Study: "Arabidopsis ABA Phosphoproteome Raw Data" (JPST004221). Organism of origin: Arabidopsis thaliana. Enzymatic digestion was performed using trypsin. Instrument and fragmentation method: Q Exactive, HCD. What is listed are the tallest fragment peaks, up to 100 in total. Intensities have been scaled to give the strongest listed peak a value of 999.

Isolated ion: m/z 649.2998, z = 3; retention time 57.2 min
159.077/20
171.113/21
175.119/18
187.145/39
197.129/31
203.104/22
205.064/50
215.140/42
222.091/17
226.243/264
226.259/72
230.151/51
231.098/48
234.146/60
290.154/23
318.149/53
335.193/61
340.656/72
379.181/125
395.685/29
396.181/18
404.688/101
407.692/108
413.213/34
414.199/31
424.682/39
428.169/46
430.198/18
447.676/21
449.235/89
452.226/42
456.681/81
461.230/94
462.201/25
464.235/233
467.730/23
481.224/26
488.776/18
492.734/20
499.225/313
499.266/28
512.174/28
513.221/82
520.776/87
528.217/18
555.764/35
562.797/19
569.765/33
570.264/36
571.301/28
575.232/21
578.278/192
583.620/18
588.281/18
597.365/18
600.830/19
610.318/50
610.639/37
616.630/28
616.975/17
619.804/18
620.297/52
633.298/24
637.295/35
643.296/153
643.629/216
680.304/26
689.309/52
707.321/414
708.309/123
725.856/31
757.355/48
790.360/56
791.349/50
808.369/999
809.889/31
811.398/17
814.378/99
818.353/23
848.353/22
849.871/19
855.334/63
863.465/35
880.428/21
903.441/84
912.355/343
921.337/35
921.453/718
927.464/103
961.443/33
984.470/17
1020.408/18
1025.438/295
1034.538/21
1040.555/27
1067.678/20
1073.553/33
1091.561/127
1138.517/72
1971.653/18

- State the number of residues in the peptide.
  It contains 17 residues.

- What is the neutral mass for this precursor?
  From (m/z − 1.00728) × 3 we get 1944.878 Da.

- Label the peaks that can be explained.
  {"808.369": "y7", "921.453": "y8", "707.321": "y6", "912.355": "b8", "1025.438": "b9", "464.235": "b9-H3PO4++", "643.629": "precursor-NH3+++", "578.278": "y5", "643.296": "precursor-H2O+++", "1091.561": "y10", "379.181": "b7-H3PO4++", "407.692": "b8-H3PO4++", "927.464": "b9-H3PO4", "404.688": "y7++", "814.378": "b8-H3PO4", "461.230": "y8++", "449.235": "y4", "520.776": "b10-H3PO4++", "903.441": "y8-H2O", "513.221": "b9++", "456.681": "b8++", "1138.517": "b10", "855.334": "b7", "335.193": "y3", "234.146": "y2", "790.360": "y7-H2O", "318.149": "int. M[+15.9949]GL", "689.309": "y6-H2O", "230.151": "b2", "791.349": "y7-NH3", "610.318": "b6-H3PO4", "205.064": "int. M[+15.9949]G", "231.098": "int. TE", "757.355": "b7-H3PO4", "428.169": "b7++", "452.226": "y8-H2O++", "215.140": "int. LT", "187.145": "int. LT-CO", "570.264": "b10++ isotope", "961.443": "b9-CH4SO", "1073.553": "y10-H2O", "569.765": "b10++", "197.129": "int. PV", "414.199": "b4-H3PO4", "809.889": "y15-H3PO4++", "395.685": "y7-H2O++", "512.174": "b4", "571.301": "b11-H3PO4++", "1040.555": "b10-H3PO4", "203.104": "int. TE-CO", "848.353": "b8-CH4SO", "447.676": "b8-H2O++", "1034.538": "y9", "171.113": "int. GL", "849.871": "y15-H2O++", "619.804": "y11++"}

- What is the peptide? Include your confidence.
  1) TKDS[+79.9663]PVM[+15.9949]GLLTEENTSK (99%)

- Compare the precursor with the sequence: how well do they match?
  Calc. m/z 649.2990, error +1.2 ppm.

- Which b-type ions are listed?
  b2, b4, b7, b8, b9 and b10.